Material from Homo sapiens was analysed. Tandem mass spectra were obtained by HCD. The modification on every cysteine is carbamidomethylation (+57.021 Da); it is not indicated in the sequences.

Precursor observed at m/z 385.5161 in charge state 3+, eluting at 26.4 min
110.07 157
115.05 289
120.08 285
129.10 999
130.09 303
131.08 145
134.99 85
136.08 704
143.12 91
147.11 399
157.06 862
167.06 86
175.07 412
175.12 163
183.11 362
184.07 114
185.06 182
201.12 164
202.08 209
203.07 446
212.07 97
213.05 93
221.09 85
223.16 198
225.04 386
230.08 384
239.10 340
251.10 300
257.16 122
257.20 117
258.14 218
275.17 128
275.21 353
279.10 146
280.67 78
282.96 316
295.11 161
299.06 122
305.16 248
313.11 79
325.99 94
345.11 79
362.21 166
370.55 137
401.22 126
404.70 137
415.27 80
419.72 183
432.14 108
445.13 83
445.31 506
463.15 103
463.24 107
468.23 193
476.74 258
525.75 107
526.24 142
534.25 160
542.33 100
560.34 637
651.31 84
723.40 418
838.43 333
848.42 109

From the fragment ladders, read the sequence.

The precursor at m/z 385.5161 with charge 3+ has a neutral mass of 1153.526 Da.

y ions read from the C-terminal end; the starting point is water plus a proton (19.018):
y1 147.11: +128.09 = K
y2 275.21: +128.10 = K
y4 445.31: +170.10 = a gap that fits A + V, or G + L/I (order open)
y5 560.34: +115.03 = D
y6 723.40: +163.06 = Y
y7 838.43: +115.03 = D
Step from the final y ion to the whole peptide (MH+): 316.10 = a gap, not read here

b series, reading in from the N-terminus, initial value a proton (1.007):
b2 203.07: +202.06 = a gap that fits A + M, or D + S (order open)
b4 432.14: +229.07 = a gap that fits D + N (order open)

From b 203.07, y 838.43 and the neutral mass: 114.04 = N

Together the steps give [202.06 Da]NDYD[170.10 Da]KK, with each open stretch written as its mass.

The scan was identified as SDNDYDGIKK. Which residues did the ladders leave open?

SD weighs 202.059, for the gap of 202.06.
GI weighs 170.106, for the gap of 170.10.
Whole peptide: calculated 1153.525 Da, measured 1153.526.

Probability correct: 99%
Annotation: y1-H2O = 129.10, y1-NH3 = 130.09, imm. Y = 136.08, y1 = 147.11, a2 = 175.07, b2-H2O = 185.06, int. DN-CO = 202.08, b2 = 203.07, y4^2 = 223.16, int. DN = 230.08, int. DY-CO = 251.10, y2-H2O = 257.20, y2 = 275.21, int. DY = 279.10, y5^2 = 280.67, int. DND = 345.11, y6^2 = 362.21, y7^2 = 419.72, b4 = 432.14, y4 = 445.31, y8-NH3^2 = 468.23, y8^2 = 476.74, y9-NH3^2 = 525.75, y9^2 = 534.25, y5-H2O = 542.33, y5 = 560.34, y6 = 723.40, y7 = 838.43